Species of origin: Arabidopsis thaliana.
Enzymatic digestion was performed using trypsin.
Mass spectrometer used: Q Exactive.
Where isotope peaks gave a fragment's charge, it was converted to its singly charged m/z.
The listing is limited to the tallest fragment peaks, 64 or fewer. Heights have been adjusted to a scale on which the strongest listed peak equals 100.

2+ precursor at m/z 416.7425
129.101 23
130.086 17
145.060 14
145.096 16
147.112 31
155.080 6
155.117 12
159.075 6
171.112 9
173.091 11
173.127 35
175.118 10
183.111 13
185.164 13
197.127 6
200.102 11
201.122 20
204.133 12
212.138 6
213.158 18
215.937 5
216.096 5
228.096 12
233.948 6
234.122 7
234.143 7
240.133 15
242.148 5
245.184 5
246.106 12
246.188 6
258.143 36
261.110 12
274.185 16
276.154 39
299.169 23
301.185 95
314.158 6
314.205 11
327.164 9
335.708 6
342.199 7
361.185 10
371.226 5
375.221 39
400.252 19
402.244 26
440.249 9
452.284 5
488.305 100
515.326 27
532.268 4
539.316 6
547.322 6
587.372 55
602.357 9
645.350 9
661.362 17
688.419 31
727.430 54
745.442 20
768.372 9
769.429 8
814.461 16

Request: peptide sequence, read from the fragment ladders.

Precursor at m/z 416.7425 and 2+, hence neutral mass 831.470 Da.

y ions read from the C-terminal end; the starting point is water plus a proton (19.018):
y1 147.112: +128.094 = K
y2 276.154: +129.042 = E
y3 375.221: +99.067 = V
y4 488.305: +113.084 = L/I
y5 587.372: +99.067 = V
y6 688.419: +101.047 = T
y7 745.442: +57.023 = G
Mass difference, last y ion to MH+: 87.04 = S

Take a proton (1.007) as the start and read the b series from the N-terminus:
b2 145.060: +144.053 = a gap that could be G + S
b3 246.106: +101.046 = T

It matches SGTVLVEK, which is 831.470 Da by calculation. These steps cannot tell L from I.

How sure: 99%
Assignments: [(129.101, "y1-H2O"), (130.086, "y1-NH3"), (145.060, "b2"), (147.112, "y1"), (159.075, "internal-GT"), (173.127, "internal-TV-CO"), (183.111, "internal-TV-H2O"), (185.164, "internal-VL-CO"), (201.122, "internal-TV"), (213.158, "internal-VL"), (228.096, "b3-H2O"), (246.106, "b3"), (258.143, "y2-H2O"), (276.154, "y2"), (314.205, "internal-TVL"), (327.164, "b4-H2O"), (335.708, "y6-H2O²⁺"), (342.199, "internal-LVE"), (371.226, "internal-GTVL"), (375.221, "y3"), (440.249, "b5-H2O"), (488.305, "y4"), (539.316, "b6-H2O"), (587.372, "y5"), (688.419, "y6"), (727.430, "y7-H2O"), (745.442, "y7")]